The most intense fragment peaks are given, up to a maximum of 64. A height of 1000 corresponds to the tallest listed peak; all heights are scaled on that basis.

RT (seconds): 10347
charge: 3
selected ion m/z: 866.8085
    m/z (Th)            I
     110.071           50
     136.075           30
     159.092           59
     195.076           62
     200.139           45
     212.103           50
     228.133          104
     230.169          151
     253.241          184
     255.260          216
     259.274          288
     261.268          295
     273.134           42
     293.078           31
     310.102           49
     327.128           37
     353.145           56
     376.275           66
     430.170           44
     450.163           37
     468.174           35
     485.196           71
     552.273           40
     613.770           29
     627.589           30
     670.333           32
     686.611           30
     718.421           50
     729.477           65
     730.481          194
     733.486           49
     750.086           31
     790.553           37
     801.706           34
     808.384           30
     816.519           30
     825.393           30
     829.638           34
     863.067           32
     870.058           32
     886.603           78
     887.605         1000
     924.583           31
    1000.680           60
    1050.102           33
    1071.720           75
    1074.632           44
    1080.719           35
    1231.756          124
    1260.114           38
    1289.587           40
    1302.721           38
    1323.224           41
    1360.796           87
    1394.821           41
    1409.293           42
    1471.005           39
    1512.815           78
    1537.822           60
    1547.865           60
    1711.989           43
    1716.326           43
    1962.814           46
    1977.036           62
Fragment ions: 376.275 is y1, 790.553 is y3, 887.605 is y4, 1000.680 is y5, 1071.720 is y6, 1231.756 is y7, 1360.796 is y8, 212.103 is b2, 327.128 is b3, 485.196 is b5, 195.076 is b2-NH3, 310.102 is b3-NH3, 468.174 is b5-NH3, 808.384 is b8-NH3, 430.170 is internal NWE, 159.092 is imm W, 230.169 is whole tag
Potential peptides:
1. NPDGTLNLLNWEC[Carbamidomethyl]AIPGK[TMT6plex]K[TMT6plex] 0.99
Modifications: carbamidomethylation on C13, a TMT 6/10/11-plex tag on K18 and a TMT 6/10/11-plex tag on K19
Chemical formula: C110[13C]8H190N28[15N]2O33S
Share of listed intensity explained: 40%
Cleavages seen: 10 of 18
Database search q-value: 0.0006
Protein's organism: Mytilus galloprovincialis
Measured neutral mass: 2597.404 Da
Order taken from the database: N1-P2, G4-T5, L6-W11, G17-K18

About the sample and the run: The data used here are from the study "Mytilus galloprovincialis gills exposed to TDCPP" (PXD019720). Species sampled: Mytilus galloprovincialis. Sample details: run type: fraction series; material: gills; mixed conditions: control, solvent control (acetone) and TDCPP 10 µg/L at 7 and 28 days; extract: high pH reversed-phase peptide fraction; fraction: fraction 6. The digesting enzyme was trypsin. The experiment used LTQ Orbitrap Elite as its mass spectrometer.